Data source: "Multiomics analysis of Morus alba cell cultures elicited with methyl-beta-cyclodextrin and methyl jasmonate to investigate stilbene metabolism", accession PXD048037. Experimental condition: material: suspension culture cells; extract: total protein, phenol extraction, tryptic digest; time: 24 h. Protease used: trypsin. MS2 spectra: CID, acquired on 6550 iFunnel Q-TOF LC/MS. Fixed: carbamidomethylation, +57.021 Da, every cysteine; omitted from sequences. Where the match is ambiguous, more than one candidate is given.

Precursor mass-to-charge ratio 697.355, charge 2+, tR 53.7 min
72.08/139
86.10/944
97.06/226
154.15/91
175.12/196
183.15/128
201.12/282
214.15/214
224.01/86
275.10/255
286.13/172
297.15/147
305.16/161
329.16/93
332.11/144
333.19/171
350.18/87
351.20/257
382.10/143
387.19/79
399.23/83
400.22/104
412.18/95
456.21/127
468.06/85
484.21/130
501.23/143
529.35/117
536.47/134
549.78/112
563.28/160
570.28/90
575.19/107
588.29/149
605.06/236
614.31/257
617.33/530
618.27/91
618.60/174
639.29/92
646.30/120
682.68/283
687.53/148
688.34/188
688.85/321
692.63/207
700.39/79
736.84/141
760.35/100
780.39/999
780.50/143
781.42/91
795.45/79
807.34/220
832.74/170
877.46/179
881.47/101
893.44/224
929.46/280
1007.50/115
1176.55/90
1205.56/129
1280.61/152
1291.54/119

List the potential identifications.
LGDTNLYAEIER
Conf.: near certain

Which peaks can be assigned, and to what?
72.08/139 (unassigned)
86.10/944 (Imm-L/I)
97.06/226 (unassigned)
154.15/91 (unassigned)
175.12/196 (unassigned)
183.15/128 (unassigned)
201.12/282 (unassigned)
214.15/214 (unassigned)
224.01/86 (unassigned)
275.10/255 (unassigned)
286.13/172 (b3)
297.15/147 (unassigned)
305.16/161 (unassigned)
329.16/93 (unassigned)
332.11/144 (unassigned)
333.19/171 (unassigned)
350.18/87 (unassigned)
351.20/257 (unassigned)
382.10/143 (unassigned)
387.19/79 (b4)
399.23/83 (y3-H2O)
400.22/104 (y3-NH3)
412.18/95 (unassigned)
456.21/127 (unassigned)
468.06/85 (unassigned)
484.21/130 (b5-NH3)
501.23/143 (b5)
529.35/117 (unassigned)
536.47/134 (unassigned)
549.78/112 (unassigned)
563.28/160 (unassigned)
570.28/90 (unassigned)
575.19/107 (unassigned)
588.29/149 (unassigned)
605.06/236 (unassigned)
614.31/257 (b6)
617.33/530 (y5)
618.27/91 (unassigned)
618.60/174 (unassigned)
639.29/92 (unassigned)
646.30/120 (unassigned)
682.68/283 (unassigned)
687.53/148 (unassigned)
688.34/188 (p-H2O^2)
688.85/321 (unassigned)
692.63/207 (unassigned)
700.39/79 (unassigned)
736.84/141 (unassigned)
760.35/100 (b7-NH3)
780.39/999 (y6)
780.50/143 (unassigned)
781.42/91 (unassigned)
795.45/79 (unassigned)
807.34/220 (unassigned)
832.74/170 (unassigned)
877.46/179 (unassigned)
881.47/101 (unassigned)
893.44/224 (unassigned)
929.46/280 (unassigned)
1007.50/115 (y8)
1176.55/90 (unassigned)
1205.56/129 (y10-H2O)
1280.61/152 (y11)
1291.54/119 (unassigned)

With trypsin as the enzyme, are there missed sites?
Missed sites: 0.

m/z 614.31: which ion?
The peak at m/z 614.31 belongs to b6, i.e. the first 6 residues (LGDTNL), charge 1+.